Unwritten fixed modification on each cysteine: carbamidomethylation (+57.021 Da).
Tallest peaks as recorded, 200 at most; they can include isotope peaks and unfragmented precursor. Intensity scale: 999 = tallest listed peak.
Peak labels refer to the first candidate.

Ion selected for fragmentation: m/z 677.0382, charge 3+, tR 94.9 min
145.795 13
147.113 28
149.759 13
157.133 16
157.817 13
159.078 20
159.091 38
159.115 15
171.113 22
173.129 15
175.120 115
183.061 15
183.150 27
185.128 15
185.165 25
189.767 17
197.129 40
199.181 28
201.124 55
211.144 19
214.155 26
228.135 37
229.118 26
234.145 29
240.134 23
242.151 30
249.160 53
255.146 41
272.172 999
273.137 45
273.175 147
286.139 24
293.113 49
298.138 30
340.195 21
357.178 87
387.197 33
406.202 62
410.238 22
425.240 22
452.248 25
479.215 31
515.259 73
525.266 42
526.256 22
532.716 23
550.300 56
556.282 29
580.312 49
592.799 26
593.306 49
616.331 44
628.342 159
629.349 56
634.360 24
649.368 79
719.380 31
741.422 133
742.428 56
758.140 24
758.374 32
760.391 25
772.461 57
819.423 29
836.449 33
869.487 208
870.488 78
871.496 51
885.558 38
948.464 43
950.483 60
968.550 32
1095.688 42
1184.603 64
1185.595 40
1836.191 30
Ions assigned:
y1 +R: 175.12
y2 +P: 272.17
y3 +D: 387.20
y4 +Q: 515.26
y5 +I: 628.34
y6 +L: 741.42
y7 +Q: 869.49
y8 +V: 968.55
b3 +AGI: 242.15
b4 +D: 357.18
b8: 819.42
b9 +E: 948.46
y2-NH3: 255.15
b5-H2O: 452.25
a3: 214.16
internal GI: 171.11
internal LS-CO: 173.13
internal LS: 201.12
internal VQ: 228.14
internal ID: 229.12
internal GID: 286.14
internal YE: 293.11
internal SVYE: 479.22
y2 13C: 273.18
y5 13C: 629.35
y6 13C: 742.43
y7 13C: 870.49
y7 13C2: 871.50
Top hit: AGIDLSVYELVQLIQDPR, probability 0.50; AGIDLSVYELVQIIQDPR, probability 0.50
Measured neutral mass: 2028.093 Da

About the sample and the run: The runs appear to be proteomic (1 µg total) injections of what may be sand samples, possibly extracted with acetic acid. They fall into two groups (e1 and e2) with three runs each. Protein cleavage by trypsin. The fragmentation method was HCD.